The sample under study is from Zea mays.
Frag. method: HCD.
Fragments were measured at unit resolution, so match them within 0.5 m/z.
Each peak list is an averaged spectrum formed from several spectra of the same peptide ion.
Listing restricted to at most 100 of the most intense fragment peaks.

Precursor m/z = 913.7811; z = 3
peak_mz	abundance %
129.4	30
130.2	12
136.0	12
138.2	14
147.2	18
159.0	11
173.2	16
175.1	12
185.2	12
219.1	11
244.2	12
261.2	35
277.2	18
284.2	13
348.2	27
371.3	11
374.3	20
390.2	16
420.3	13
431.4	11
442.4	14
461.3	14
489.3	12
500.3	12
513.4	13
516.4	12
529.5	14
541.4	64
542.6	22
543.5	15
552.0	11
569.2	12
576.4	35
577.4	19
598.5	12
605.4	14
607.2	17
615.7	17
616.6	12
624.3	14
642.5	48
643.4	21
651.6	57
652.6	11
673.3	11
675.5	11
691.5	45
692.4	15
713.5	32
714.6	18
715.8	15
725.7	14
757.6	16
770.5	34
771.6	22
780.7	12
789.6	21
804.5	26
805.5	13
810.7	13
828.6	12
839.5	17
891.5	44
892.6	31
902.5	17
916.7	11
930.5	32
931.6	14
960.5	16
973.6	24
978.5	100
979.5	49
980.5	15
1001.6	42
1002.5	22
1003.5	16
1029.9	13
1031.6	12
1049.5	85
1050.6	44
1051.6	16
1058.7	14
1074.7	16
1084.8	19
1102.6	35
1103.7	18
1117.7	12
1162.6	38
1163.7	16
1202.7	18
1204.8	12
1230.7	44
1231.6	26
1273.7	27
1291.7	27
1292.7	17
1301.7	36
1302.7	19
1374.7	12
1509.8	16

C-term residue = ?
K, that is, lysine.

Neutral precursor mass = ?
Neutral mass: 2738.321 Da; formula: (m/z − 1.00728) × 3.

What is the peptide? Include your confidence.
RITAVTAGC[Carbamidomethyl]ATQAM[Oxidation]ELASSIDSDINK, confident

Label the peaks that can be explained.
y(1) (147.2); y(2)-17 (244.2); y(2) (261.2); b(3) (371.3); y(3) (374.3); b(4) (442.4); y(4) (489.3); a(5) (513.4); b(5) (541.4); b(5)+i (542.6); b(11)^2 (552.0); y(5) (576.4); b(6) (642.5); b(6)+i (643.4); b(13)^2 (651.6); y(6) (691.5); y(6)+i (692.4); b(7) (713.5); b(7)+i (714.6); b(8) (770.5); b(8)+i (771.6); b(15)^2 (789.6); y(7) (804.5); y(7)+i (805.5); y(8) (891.5); y(8)+i (892.6); a(9) (902.5); b(9) (930.5); b(9)+i (931.6); y(9)-18 (960.5); a(10) (973.6); y(9) (978.5); y(9)+i (979.5); b(10) (1001.6); b(10)+i (1002.5); y(10) (1049.5); y(10)+i (1050.6); a(11) (1074.7); b(11) (1102.6); b(11)+i (1103.7); y(11) (1162.6); y(11)+i (1163.7); a(12) (1202.7); b(12) (1230.7); b(12)+i (1231.6); y(12) (1291.7); y(12)+i (1292.7); b(13) (1301.7); b(13)+i (1302.7); y(14) (1509.8)

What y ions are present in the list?
y1, y2, y3, y4, y5, y6, y7, y8, y9, y10, y11, y12 and y14.

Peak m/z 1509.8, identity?
The ion at m/z 1509.8 is y(14), corresponding to the last 14 residues (AMELASSIDSDINK), charge 1+.

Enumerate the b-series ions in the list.
b3, b4, b5, b6, b7, b8, b9, b10, b11, b12, b13 and b15.